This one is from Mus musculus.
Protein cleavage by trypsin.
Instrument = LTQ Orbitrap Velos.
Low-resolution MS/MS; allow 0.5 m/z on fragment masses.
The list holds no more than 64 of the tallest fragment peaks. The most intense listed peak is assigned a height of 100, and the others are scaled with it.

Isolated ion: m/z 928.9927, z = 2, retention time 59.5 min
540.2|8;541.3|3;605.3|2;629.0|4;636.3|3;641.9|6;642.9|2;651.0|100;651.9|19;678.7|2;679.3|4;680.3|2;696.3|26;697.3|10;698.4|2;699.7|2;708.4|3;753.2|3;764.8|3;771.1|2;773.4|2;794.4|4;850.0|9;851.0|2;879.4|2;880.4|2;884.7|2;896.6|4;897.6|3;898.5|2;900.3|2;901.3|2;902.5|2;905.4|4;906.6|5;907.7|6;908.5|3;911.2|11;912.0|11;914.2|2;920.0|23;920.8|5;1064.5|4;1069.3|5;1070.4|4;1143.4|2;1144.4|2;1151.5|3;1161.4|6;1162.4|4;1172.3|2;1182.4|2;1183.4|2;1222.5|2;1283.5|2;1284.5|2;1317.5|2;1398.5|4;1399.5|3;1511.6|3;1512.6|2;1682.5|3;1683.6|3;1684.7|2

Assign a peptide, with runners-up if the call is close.
ASGIIDTLFQDRFFAR - fairly confident

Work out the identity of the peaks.
mz,ion
540.2,y4
541.3,y4+i
651.0,y10(2+)
679.3,y5-NH3
680.3,y5-NH3+i
696.3,y5
697.3,y5+i
708.4,y11(2+)
764.8,y12(2+)
794.4,y6-NH3
850.0,y14(2+)
920.0,precursor-H2O(2+)
1161.4,b11
1162.4,b11+i
1283.5,y10-NH3
1284.5,y10-NH3+i
1398.5,y11-NH3
1399.5,y11-NH3+i

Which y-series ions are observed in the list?
y4, y5, y10, y11, y12 and y14.

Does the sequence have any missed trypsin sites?
Count: 1. Location: after R12.

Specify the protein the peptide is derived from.
Clusterin (Clu, Q06890), residues 182 to 197.

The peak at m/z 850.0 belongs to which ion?
The signal at m/z 850.0 is annotated y14(2+): the last 14 residues (GIIDTLFQDRFFAR), charge 2+.